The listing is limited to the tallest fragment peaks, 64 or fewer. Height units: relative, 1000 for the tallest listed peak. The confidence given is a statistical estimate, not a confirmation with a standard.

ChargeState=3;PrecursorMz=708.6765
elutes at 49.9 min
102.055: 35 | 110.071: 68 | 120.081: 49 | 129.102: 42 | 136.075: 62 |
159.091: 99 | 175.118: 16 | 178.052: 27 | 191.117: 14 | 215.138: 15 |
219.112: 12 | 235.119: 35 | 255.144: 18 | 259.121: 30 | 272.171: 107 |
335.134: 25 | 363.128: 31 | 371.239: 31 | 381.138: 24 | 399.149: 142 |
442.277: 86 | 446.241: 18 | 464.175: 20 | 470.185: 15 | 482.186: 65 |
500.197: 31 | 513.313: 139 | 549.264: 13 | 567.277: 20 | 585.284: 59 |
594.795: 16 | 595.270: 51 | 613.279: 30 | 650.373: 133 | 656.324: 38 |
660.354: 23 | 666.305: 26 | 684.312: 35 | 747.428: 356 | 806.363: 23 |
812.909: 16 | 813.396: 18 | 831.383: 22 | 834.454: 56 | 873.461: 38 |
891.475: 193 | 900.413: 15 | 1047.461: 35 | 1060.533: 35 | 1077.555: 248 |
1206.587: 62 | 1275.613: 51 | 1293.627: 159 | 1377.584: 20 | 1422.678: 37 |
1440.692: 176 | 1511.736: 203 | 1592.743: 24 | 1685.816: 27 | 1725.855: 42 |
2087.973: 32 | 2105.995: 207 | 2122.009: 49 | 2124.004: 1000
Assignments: 102.055 is E immonium | 120.081 is F immonium | 175.118 is y1 | 482.186 is b5-H2O | 500.197 is b5 | 585.284 is a6 | 594.795 is y11-H2O^2 | 595.270 is b6-H2O | 613.279 is b6 | 656.324 is a7 | 666.305 is b7-H2O | 684.312 is b7 | 812.909 is y15^2 | 831.383 is b8 | 900.413 is b9-H2O | 1047.461 is b10 | 1060.533 is y10-NH3 | 1077.555 is y10 | 1206.587 is y11 | 1275.613 is y12-H2O | 1293.627 is y12 | 1422.678 is y13-H2O | 1440.692 is y13 | 1511.736 is y14 | 2124.004 is precursor
Top hit: SEGPELAFSEDVLSVFGANR (0.90)
Mods: none | Calculated monoisotopic mass: 2123.0171 Da | Backbone bonds with an ion: 7 of 19 | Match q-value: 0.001 | Organism: Mus musculus | Neutral mass: 2123.008 Da

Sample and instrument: The study's record names Homo sapiens and Mus musculus. No protease step here; the peptides were measured undigested. Spectra from Q Exactive.